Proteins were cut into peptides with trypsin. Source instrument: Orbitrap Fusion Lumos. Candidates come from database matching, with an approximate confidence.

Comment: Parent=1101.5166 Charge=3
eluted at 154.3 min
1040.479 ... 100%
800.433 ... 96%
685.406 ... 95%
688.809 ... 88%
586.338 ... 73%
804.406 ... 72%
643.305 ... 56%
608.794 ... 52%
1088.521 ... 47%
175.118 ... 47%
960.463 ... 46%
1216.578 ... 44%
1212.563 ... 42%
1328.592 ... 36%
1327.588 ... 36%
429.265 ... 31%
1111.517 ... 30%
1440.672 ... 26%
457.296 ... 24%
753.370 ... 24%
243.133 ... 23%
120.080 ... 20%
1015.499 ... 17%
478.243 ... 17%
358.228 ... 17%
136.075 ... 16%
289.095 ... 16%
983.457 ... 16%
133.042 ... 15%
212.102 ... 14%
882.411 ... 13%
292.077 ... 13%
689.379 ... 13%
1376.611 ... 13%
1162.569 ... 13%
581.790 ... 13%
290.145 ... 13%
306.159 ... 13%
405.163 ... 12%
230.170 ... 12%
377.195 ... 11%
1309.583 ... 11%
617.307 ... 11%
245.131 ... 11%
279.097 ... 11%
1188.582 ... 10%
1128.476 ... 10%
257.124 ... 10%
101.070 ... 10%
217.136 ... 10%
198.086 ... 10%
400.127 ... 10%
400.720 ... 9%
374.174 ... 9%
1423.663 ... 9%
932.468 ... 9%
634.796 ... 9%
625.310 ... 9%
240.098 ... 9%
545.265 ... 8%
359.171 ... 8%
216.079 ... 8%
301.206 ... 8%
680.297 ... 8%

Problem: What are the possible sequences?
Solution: [TMT6plex]-QVEVDC[Carbamidomethyl]QQC[Carbamidomethyl]MLEILDTAGTEQFTAMR
Match probability: 0.99

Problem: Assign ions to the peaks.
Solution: 1040.479 is y9, 800.433 is b5, 685.406 is b4, 586.338 is b3, 1088.521 is b7, 175.118 is y1, 960.463 is b6, 1216.578 is b8, 1212.563 is y11, 1328.592 is y12 iso1, 1327.588 is y12, 1111.517 is y10, 1440.672 is y13, 457.296 is b2, 753.370 is y6, 243.133 is int. LE, 120.080 is Imm-F, 478.243 is y4, 358.228 is b1, 289.095 is int. C[Carbamidomethyl]Q, 983.457 is y8, 133.042 is Imm-C(cam), 882.411 is y7, 292.077 is int. C[Carbamidomethyl]M, 1376.611 is b9, 306.159 is y2, 405.163 is int. C[Carbamidomethyl]ML, 230.170 is tag ion, 377.195 is y3, 245.131 is int. ML, 1188.582 is a8, 257.124 is int. QQ, 101.070 is Imm-Q, 217.136 is int. ML-CO, 374.174 is int. MLE, 932.468 is a6, 625.310 is y5